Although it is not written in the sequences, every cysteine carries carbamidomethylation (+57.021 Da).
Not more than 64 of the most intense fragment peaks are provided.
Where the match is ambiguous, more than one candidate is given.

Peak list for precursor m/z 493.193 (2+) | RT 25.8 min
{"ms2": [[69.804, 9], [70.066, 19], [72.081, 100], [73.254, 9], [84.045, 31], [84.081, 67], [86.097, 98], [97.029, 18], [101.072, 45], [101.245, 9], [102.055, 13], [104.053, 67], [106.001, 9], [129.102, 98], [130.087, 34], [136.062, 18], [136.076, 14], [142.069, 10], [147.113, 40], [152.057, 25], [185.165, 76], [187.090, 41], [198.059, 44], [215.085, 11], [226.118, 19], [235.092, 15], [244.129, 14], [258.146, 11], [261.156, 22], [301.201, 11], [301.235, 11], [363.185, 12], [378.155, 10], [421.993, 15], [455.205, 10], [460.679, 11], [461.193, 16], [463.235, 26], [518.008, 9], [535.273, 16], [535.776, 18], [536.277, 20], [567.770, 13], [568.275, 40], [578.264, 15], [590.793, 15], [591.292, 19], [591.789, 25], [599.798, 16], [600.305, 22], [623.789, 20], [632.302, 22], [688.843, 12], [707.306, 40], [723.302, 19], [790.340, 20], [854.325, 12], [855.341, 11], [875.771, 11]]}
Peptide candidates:
1. M[Oxidation]MEDGMQK	favoured
2. MM[Oxidation]EDGMQK	outside chance
The doubt is over which residue is modified.
Protein: Uncharacterized protein (PBR_2581, D8DYT6); Taxon: Segatella baroniae; Neutral mass: 984.371 Da
Interpreted peaks under the best match: y1 = 147.113, y4 = 463.235, y5 = 578.264, y6 = 707.306, y1-H2O = 129.102, y1-NH3 = 130.087, y2-NH3 = 258.146, b2-CH4SO = 215.085, p-CH4SO++ = 461.193, immonium E-H2O = 84.045, immonium K-NH3 = 84.081, immonium Q = 101.072, immonium E = 102.055, immonium M = 104.053

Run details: Species: Segatella baroniae B14. Sample details: strain: B14; material: cells; medium: M2-B. Digestion enzyme: trypsin. Spectra from Q Exactive HF, fragmentation method HCD.